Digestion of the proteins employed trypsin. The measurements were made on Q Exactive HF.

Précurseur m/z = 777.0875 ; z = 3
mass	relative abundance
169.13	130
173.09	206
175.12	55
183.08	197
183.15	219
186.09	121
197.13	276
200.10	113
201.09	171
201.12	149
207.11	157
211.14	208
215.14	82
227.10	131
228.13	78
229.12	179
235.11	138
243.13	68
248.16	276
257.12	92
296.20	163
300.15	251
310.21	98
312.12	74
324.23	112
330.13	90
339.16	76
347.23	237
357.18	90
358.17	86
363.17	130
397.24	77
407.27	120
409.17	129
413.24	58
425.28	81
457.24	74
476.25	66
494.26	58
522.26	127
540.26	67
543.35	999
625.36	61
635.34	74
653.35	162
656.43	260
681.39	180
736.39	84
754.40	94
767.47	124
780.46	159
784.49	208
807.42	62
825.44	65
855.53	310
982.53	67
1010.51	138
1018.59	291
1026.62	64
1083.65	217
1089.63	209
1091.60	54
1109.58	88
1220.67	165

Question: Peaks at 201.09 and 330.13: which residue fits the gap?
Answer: Observed difference: 129.04. Matching residue: glutamate (E). Residue mass: 129.04.

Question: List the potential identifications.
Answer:
1) EAEPLLTAGQVMAYAQLPVVTK (confidence 0.99)

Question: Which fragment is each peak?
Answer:
248.16	y2 +TK
347.23	y3 +V
543.35	y5 +PV
656.43	y6 +L
784.49	y7 +Q
855.53	y8 +A
1018.59	y9 +Y
1089.63	y10 +A
1220.67	y11 +M
201.09	b2 +EA
330.13	b3 +E
540.26	b5 +PL
653.35	b6 +L
754.40	b7 +T
825.44	b8 +A
1010.51	b10 +GQ
1109.58	b11 +V
215.14	y4-NH3 2+
767.47	y7-NH3
1091.60	y21-H2O 2+
183.08	b2-H2O
312.12	b3-H2O
409.17	b4-H2O
522.26	b5-H2O
635.34	b6-H2O
736.39	b7-H2O
807.42	b8-H2O
173.09	a2
625.36	a6
169.13	PV-CO internal
183.15	PL-CO internal
186.09	GQ internal
197.13	PV internal
200.10	AQ internal
201.12	VT internal
207.11	AY-CO internal
211.14	PL internal
227.10	EP internal
228.13	QV internal
235.11	AY internal
257.12	AGQ internal
296.20	PVV internal
310.21	LPV internal
324.23	PLL internal
358.17	TAGQ internal
363.17	YAQ internal
397.24	PVVT internal
425.28	PLLT internal
476.25	YAQL internal